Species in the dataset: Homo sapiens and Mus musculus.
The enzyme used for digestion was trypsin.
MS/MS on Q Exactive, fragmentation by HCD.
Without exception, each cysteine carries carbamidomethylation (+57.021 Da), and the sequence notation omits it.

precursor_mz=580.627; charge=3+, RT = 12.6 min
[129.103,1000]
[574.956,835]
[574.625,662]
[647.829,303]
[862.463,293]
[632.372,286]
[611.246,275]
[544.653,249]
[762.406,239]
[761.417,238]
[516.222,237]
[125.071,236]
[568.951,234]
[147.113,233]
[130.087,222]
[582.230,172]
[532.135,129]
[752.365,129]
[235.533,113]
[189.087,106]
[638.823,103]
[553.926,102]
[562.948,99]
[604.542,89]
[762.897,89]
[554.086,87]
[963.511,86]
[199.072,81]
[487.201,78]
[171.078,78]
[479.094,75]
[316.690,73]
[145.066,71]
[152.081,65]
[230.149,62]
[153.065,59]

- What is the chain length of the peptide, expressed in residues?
  15 residues long.

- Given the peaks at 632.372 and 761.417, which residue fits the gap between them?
  The distance between the peaks is 129.045, which fits the residue mass of glutamate (E), 129.043.

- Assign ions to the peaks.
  [(147.113, "y1"), (632.372, "y5"), (316.690, "y5(2+)"), (761.417, "y6"), (862.463, "y7"), (963.511, "y8"), (647.829, "y11(2+)"), (762.406, "y13(2+)"), (129.103, "y1-H2O"), (130.087, "y1-NH3"), (638.823, "y11-H2O(2+)"), (199.072, "b2-H2O"), (189.087, "a2"), (574.625, "prec-H2O(3+)"), (574.956, "prec-NH3(3+)"), (230.149, "internal-TK")]

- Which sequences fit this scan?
  ESTKTETTTEIRSEK
Reliability: almost certain

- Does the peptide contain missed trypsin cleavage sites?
  The missed-cleavage count is 2, with no cut after K4 and R12.

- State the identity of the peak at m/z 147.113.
  Peak m/z 147.113 -> y1: the last residue (K), charge 1+.

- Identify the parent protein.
  Ankyrin-2 (ANK2, Q01484, Homo sapiens), residues 2263 to 2277.

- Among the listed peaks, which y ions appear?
  y1, y5, y6, y7, y8, y11 and y13.